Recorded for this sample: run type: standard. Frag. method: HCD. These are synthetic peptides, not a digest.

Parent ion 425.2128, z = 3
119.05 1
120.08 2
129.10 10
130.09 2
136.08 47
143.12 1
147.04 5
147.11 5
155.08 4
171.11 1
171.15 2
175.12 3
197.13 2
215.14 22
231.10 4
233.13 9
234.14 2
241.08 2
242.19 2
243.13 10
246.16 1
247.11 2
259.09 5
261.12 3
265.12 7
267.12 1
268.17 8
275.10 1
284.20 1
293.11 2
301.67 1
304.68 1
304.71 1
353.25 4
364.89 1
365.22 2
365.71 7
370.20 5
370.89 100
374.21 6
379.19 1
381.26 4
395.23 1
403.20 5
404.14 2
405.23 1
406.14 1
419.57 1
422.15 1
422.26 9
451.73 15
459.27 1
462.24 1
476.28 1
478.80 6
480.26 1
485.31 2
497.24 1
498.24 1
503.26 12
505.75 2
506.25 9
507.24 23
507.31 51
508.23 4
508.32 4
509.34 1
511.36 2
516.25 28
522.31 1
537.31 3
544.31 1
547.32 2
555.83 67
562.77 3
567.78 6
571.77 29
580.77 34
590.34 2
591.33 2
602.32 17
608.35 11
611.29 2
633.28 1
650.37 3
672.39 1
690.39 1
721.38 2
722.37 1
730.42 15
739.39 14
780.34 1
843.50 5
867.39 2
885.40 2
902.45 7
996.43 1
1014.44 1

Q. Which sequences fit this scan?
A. LEEYMARFSK (0.99)

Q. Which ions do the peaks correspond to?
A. Imm-F (120.08) | y1-H2O (129.10) | y1-NH3 (130.09) | Imm-Y (136.08) | y1 (147.11) | a2 (215.14) | y2 (234.14) | b2 (243.13) | y5^2 (304.68) | y6^2 (370.20) | int EEY-H2O (404.14) | int EEY (422.15) | y7^2 (451.73) | y8-H2O^2 (507.24) | y8^2 (516.25) | y4 (537.31) | y9-H2O^2 (571.77) | y9^2 (580.77) | y5-H2O (590.34) | y5-NH3 (591.33) | y5 (608.35) | y6-H2O (721.38) | y6-NH3 (722.37) | y6 (739.39) | y7 (902.45)

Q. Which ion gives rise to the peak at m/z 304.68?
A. The ion y5^2 accounts for m/z 304.68: the last 5 residues (ARFSK), charge 2+.

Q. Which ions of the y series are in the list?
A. y1, y2, y4, y5, y6, y7, y8 and y9.

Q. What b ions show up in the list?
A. b2.